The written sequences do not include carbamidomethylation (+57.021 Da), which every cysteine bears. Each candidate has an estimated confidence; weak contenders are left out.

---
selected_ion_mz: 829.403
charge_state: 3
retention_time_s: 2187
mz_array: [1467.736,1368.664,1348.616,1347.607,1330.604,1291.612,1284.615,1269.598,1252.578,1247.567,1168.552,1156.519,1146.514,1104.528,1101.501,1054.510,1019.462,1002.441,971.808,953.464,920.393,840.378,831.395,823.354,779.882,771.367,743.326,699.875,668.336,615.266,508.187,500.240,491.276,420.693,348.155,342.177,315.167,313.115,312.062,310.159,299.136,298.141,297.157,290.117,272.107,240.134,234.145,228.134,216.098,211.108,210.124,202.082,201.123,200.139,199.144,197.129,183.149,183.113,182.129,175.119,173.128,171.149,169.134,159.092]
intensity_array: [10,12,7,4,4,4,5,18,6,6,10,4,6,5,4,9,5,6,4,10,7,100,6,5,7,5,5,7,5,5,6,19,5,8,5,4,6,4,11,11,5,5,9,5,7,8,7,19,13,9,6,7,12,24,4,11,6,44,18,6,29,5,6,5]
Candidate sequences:
  INNACFEAVVVTNTIPQDGHMR [very high]
Matched intensity: 69% | Bond coverage: 14 of 21 | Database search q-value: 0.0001
Ion assignments: {"171.149": "internal-VV-CO", "173.128": "internal-VT-CO", "175.119": "y1", "183.113": "internal-VT-H2O", "199.144": "internal-VV", "200.139": "a2", "201.123": "internal-VT", "210.124": "b2-H2O", "211.108": "b2-NH3", "216.098": "internal-TN", "228.134": "b2", "297.157": "internal-VTN-H2O", "315.167": "internal-VTN", "342.177": "b3", "348.155": "internal-FEA", "420.693": "y7^2", "500.240": "y4", "508.187": "internal-ACFE", "615.266": "y5", "743.326": "y6", "823.354": "y7-NH3", "840.378": "y7", "920.393": "b8", "953.464": "y8", "1002.441": "b9-NH3", "1019.462": "b9", "1054.510": "y9", "1101.501": "b10-NH3", "1168.552": "y10", "1252.578": "y11-NH3", "1269.598": "y11", "1368.664": "y12", "1467.736": "y13"}

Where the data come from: The sample was prepared from Drosophila melanogaster. Experimental condition: material: ovary; genotype: transgenic Zucchini-TurboID; treatment: bait: Zucchini-TurboID; extract: streptavidin-enriched biotinylated peptides. Digest: trypsin. The instrument was Orbitrap Eclipse, and the fragmentation method was HCD.